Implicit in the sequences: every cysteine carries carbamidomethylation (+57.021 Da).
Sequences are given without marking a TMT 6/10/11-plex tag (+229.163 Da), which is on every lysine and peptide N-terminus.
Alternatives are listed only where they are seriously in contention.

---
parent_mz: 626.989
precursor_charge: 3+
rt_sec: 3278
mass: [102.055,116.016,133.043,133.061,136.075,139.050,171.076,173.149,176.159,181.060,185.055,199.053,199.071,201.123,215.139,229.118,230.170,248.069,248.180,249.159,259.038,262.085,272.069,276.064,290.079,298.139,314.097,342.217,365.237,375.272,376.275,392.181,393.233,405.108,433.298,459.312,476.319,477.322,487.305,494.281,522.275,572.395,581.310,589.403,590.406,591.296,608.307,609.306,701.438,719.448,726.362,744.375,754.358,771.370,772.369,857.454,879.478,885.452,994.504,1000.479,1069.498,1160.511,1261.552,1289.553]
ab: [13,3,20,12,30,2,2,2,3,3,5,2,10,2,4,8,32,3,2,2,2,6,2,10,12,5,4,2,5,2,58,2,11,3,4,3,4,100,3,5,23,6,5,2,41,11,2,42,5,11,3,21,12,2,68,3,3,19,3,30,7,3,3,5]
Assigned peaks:
* 376.28 = y1
* 477.32 = y2
* 590.41 = y3
* 719.45 = y4
* 879.48 = y5
* 994.50 = y6
* 393.23 = b1
* 522.28 = b2
* 609.31 = b3
* 772.37 = b4
* 885.45 = b5
* 1000.48 = b6
* 1160.51 = b7
* 1289.55 = b8
* 459.31 = y2-18
* 572.40 = y3-18
* 701.44 = y4-18
* 591.30 = b3-18
* 754.36 = b4-18
* 365.24 = a1
* 494.28 = a2
* 581.31 = a3
* 744.38 = a4
* 857.45 = a5
* 1261.55 = a8
* 201.12 = internal LD-28
* 215.14 = internal LT
* 229.12 = internal LD
* 248.07 = internal DC-28
* 262.09 = internal CE-28
* 272.07 = internal CE-18
* 276.06 = internal DC
* 290.08 = internal CE
* 392.18 = internal YLD
* 405.11 = internal DCE
* 102.06 = Imm-E
* 133.04 = Imm-C(cam)
* 136.08 = Imm-Y
* 230.17 = cleaved tag
First choice: YESYLDCELTK
Probability: 99%
Mods: only the fixed ones | Calculated mass: 1877.9487 Da | Order not shown by the fragments: none

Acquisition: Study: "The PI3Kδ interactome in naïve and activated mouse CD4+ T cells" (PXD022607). The sample was obtained from Mus musculus. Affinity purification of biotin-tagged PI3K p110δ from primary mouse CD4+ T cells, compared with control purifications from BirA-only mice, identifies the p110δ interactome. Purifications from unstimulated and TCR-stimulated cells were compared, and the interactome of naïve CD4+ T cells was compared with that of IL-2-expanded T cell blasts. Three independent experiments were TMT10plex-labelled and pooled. Experimental condition: material: CD4+ T cell blasts; extract: streptavidin affinity purification; mixed: p110δ-AviTag vs control pull-down, unstimulated vs TCR-stimulated. The peptides result from digestion with trypsin. Instrument and fragmentation method: Q Exactive Plus, HCD.